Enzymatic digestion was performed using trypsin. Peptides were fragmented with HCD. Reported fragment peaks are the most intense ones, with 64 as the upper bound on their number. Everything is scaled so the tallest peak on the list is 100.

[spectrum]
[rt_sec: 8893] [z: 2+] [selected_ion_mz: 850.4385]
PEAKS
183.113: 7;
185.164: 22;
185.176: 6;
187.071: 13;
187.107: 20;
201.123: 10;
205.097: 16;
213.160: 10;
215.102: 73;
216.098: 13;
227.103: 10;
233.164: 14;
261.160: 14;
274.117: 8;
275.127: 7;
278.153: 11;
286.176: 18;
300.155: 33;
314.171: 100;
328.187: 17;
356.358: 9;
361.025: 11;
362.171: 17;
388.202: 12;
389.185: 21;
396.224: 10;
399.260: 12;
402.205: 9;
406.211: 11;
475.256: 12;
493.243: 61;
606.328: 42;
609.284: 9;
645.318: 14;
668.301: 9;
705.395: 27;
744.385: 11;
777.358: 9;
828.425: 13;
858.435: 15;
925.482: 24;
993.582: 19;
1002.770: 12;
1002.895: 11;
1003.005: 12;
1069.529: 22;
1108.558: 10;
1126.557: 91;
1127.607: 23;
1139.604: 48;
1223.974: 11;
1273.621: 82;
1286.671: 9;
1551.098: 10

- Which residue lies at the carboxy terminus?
  It is lysine (K).

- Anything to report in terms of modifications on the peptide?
  No, none.

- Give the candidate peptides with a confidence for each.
  VDVIFGGSGYVLSQMK
Match probability: 0.99
Alternative assignments: none close

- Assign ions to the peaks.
  int. LS-H2O	183.113
int. VI-CO	185.164
a_2	187.107
int. LS	201.123
int. FG	205.097
int. VI	213.160
b_2	215.102
int. SQ	216.098
int. IF-CO	233.164
int. IF	261.160
y_2	278.153
a_3	286.176
b_3	314.171
int. DVI	328.187
y_3-H2O	388.202
y_3-NH3	389.185
y_3	406.211
int. DVIF	475.256
y_4	493.243
y_5	606.328
y_6	705.395
y_8	925.482
y_10	1069.529
y_11	1126.557
y_12	1273.621

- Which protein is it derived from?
  ABC transporter, periplasmic substrate-binding protein (CT0670, Q8KEL8), residues 56 to 71.

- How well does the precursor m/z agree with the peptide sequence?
  The calculated m/z is 850.4398, so the error is -1.6 ppm.

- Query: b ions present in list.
  b2 and b3.